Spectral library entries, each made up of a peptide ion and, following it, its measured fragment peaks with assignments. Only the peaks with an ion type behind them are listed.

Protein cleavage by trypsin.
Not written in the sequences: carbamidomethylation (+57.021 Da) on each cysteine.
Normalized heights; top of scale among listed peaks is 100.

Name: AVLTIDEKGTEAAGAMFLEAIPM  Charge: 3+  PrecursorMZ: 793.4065
171.112 = 9 "b2"
185.128 = 3 "int AI"
187.143 = 3 "int LT-CO"
197.128 = 3 "int LT-H2O"
201.122 = 3 "int ID-CO"
215.139 = 5 "int LT"
229.117 = 2 "int ID"
233.163 = 3 "int FL-CO"
243.131 = 6 "int LE"
247.110 = 100 "y2"
261.158 = 5 "int FL"
284.195 = 5 "b3"
314.171 = 6 "int LEA"
360.194 = 3 "y3"
367.232 = 3 "b4-H2O"
385.246 = 4 "b4"
390.199 = 4 "int FLE"
461.238 = 3 "int FLEA"
480.318 = 4 "b5-H2O"
614.821 = 3 "b12 2+"
615.317 = 3 "b12 2+ M+1"
650.335 = 4 "b13 2+"
669.840 = 3 "b14-H2O 2+"
678.853 = 13 "b14 2+"
705.365 = 5 "b15-H2O 2+"
705.857 = 4 "b15-NH3 2+"
714.370 = 21 "b15 2+"
771.386 = 3 "b16-NH3 2+"
779.889 = 6 "b16 2+"
820.432 = 4 "y7"
844.416 = 4 "b17-H2O 2+"
853.415 = 3 "b17 2+"
965.470 = 3 "b19-H2O 2+"
1157.593 = 3 "b11"
1228.627 = 3 "b12"
1299.662 = 3 "b13"
1427.718 = 6 "b15"
1558.765 = 5 "b16"
Probability correct: 99%

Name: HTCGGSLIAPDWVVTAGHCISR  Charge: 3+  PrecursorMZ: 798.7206
173.128 = 14 "int SL-CO"
175.119 = 25 "y1"
199.180 = 13 "int LI-CO"
201.123 = 22 "int SL"
213.086 = 23 "int PD"
227.175 = 13 "int LI"
239.113 = 25 "b2"
399.166 = 33 "int PDW"
451.219 = 14 "y8 2+"
498.235 = 17 "int PDWV"
500.750 = 24 "y9 2+"
535.270 = 15 "y4"
648.294 = 18 "b12 2+"
654.315 = 18 "y5-H2O"
672.330 = 40 "y5"
695.291 = 13 "b7-H2O"
697.819 = 12 "b13 2+"
713.302 = 31 "b7"
729.345 = 54 "y6"
749.370 = 31 "y13 2+"
784.881 = 15 "y14 2+"
800.381 = 44 "y7"
826.389 = 49 "b8"
879.410 = 20 "b9-H2O"
897.426 = 95 "b9"
901.428 = 91 "y8"
1000.496 = 100 "y9"
1099.558 = 35 "y10"
1109.504 = 37 "b11"
1295.586 = 18 "b12"
1497.732 = 36 "y13"
Probability correct: 99%

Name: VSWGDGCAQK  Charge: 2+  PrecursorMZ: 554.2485
84.045 = 10 "Q-NH3 immonium"
84.081 = 39 "K-NH3 immonium"
101.071 = 9 "Q immonium"
129.102 = 86 "y1-H2O"
130.086 = 21 "y1-NH3"
147.113 = 42 "y1"
159.091 = 100 "W immonium"
159.113 = 37 "a2"
187.107 = 31 "b2"
275.170 = 8 "y2"
329.182 = 9 "y3-NH3"
346.207 = 8 "y3"
452.684 = 64 "y8-NH3 2+"
461.198 = 8 "y8 2+"
563.260 = 32 "y5"
678.283 = 14 "y6"
735.308 = 89 "y7"
921.388 = 37 "y8"
1008.421 = 27 "y9"
Probability correct: 99%

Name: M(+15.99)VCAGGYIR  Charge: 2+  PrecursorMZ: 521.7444
86.097 = 32 "L/I immonium"
133.043 = 11 "C(cam) immonium"
136.076 = 12 "Y immonium"
175.119 = 16 "y1"
183.112 = 5 "b2-CH4SO"
219.116 = 100 "a2"
247.111 = 20 "b2"
288.203 = 4 "y2"
343.143 = 5 "b3-CH4SO"
398.690 = 7 "y7 2+"
407.140 = 12 "b3"
489.743 = 13 "precursor-CH4SO 2+"
508.287 = 8 "y4"
565.308 = 33 "y5"
636.347 = 37 "y6"
779.357 = 5 "y7-NH3"
796.376 = 81 "y7"
895.445 = 7 "y8"
Probability correct: 99%

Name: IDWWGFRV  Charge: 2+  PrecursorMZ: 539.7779
86.097 = 100 "L/I immonium"
120.081 = 11 "F immonium"
159.092 = 90 "W immonium"
201.124 = 20 "a2"
229.119 = 19 "b2"
257.160 = 3 "y2-NH3"
274.119 = 3 "int DW-CO"
274.187 = 3 "y2"
302.113 = 5 "int DW"
324.168 = 2 "y5-NH3 2+"
345.171 = 6 "int WW-CO"
361.198 = 2 "int GFR"
373.168 = 3 "int WW"
397.187 = 2 "b3-H2O"
415.197 = 7 "b3"
417.209 = 5 "y6-NH3 2+"
421.257 = 5 "y3"
425.721 = 2 "y6 2+"
478.278 = 59 "y4"
547.275 = 2 "int WGFR"
647.330 = 3 "y5-NH3"
664.357 = 49 "y5"
850.437 = 33 "y6"
947.450 = 1 "y7-H2O"
965.464 = 25 "y7"
Probability correct: 99%